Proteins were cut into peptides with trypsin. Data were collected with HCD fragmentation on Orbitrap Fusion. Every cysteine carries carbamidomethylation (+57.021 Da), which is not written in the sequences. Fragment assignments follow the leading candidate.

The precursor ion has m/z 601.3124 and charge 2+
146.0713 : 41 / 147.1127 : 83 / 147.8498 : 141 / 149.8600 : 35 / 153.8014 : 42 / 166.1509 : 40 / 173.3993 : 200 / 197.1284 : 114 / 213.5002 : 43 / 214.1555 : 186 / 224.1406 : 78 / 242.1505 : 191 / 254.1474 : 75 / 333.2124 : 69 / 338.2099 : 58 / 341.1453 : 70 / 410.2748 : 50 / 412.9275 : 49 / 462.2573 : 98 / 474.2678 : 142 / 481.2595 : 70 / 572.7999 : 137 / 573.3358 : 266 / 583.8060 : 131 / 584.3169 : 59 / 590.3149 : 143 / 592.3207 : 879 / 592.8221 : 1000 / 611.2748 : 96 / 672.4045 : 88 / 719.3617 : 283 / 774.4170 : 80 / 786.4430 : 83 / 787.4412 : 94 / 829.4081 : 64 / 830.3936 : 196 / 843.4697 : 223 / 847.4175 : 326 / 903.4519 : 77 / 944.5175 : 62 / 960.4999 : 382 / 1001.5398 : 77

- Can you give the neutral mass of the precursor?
  It is 1200.610 Da, since (m/z − 1.00728) × 2 gives that value.

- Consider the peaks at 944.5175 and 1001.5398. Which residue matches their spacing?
  A gap of 57.0223 fits glycine (G), residue mass 57.0215.

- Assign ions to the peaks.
  341.1453 -> b_4-H2O, 474.2678 -> y_4, 573.3358 -> y_5, 611.2748 -> b_7-H2O, 672.4045 -> y_6, 786.4430 -> y_7, 843.4697 -> y_8, 944.5175 -> y_9, 1001.5398 -> y_10

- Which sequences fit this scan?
  1. EAGTGNVVEAVR 99%